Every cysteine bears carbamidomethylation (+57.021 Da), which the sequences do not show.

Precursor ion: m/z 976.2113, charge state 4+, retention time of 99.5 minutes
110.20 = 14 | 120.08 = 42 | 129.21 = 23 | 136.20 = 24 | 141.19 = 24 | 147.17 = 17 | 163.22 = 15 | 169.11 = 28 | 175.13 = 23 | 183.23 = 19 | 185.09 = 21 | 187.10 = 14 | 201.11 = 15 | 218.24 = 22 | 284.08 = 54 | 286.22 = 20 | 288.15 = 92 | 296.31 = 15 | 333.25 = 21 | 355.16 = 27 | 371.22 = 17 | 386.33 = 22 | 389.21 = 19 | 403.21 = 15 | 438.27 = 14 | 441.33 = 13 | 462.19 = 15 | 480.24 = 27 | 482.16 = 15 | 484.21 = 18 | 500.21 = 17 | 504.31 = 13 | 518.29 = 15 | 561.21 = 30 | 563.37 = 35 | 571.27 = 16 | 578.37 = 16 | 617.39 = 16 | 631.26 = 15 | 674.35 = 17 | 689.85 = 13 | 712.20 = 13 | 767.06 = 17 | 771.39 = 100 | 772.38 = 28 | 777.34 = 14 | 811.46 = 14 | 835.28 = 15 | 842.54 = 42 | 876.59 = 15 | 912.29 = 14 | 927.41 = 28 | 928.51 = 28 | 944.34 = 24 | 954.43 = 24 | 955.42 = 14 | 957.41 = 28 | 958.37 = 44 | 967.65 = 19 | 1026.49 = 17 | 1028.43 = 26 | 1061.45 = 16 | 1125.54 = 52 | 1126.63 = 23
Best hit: GEPSEGM(ox)LCSFSELGISDDHSGIIELPADAPLGTDIR
Probability correct: 90%
Runners-up: -
Chemical formula: C165H261N43O62S2
Calculated monoisotopic mass: 3900.8034 Da
Error: +3.3 ppm
Bonds covered: 15 of 36
Observed mass: 3900.816 Da
Annotation: 120.08 (immonium F), 175.13 (y1), 187.10 (b2), 284.08 (b3), 288.15 (y2), 371.22 (b4), 386.33 (y7++), 403.21 (y3), 482.16 (b5-H2O), 500.21 (b5), 504.31 (y4), 561.21 (y5), 563.37 (y11++), 674.35 (y6), 771.39 (y7), 772.38 (y7 iso1), 842.54 (y8), 957.41 (y9), 1028.43 (y10), 1125.54 (y11)

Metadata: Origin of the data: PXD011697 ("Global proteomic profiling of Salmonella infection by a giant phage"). The sample comes from Salmonella phage SPN3US. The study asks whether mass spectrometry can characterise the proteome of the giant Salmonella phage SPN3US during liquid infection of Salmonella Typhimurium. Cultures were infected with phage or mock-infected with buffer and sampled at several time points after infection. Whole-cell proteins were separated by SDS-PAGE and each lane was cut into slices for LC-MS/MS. Proteins were digested with trypsin. The experiment used Orbitrap Fusion Lumos as its mass spectrometer. Fragment tolerance: 0.5 m/z.